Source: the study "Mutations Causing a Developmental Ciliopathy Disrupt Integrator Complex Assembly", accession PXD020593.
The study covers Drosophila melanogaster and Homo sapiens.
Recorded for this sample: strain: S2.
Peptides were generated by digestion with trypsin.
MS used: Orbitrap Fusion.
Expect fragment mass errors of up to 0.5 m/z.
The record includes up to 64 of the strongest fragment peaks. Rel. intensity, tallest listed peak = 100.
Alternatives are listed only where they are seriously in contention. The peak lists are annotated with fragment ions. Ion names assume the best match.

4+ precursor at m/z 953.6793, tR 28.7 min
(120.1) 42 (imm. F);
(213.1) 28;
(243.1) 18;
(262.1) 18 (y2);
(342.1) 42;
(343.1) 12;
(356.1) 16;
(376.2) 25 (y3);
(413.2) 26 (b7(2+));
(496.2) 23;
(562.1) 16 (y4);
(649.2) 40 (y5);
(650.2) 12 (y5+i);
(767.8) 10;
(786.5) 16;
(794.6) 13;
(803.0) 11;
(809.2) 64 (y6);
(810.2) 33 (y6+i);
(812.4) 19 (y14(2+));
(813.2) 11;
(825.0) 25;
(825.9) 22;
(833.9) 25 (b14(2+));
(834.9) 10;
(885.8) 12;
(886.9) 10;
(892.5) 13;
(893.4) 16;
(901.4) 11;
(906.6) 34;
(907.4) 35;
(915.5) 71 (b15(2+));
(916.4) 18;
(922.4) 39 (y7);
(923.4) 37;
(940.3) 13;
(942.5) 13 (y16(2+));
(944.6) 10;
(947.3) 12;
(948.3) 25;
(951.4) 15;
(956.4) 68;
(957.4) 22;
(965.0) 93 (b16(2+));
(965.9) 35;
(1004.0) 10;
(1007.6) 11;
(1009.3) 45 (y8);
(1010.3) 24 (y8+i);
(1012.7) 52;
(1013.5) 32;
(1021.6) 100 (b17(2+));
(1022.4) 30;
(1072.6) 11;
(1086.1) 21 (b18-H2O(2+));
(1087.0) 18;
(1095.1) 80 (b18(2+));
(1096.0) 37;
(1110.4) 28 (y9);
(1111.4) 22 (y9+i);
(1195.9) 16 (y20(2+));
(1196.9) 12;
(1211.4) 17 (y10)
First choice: QEHQTEAVFNHTEDYVLFPDEATTSLC[Carbamidomethyl]SWNSR - 99%
Chemical formula: C165H239N45O58S
Calculated mass: 3810.6856 Da
Explained intensity: 51%
Cleavages seen: 16 of 31
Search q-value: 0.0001
Order not fixed by the main ion series: Q1-A7, V8-T12, E13-D14, P19-A22, S31-R32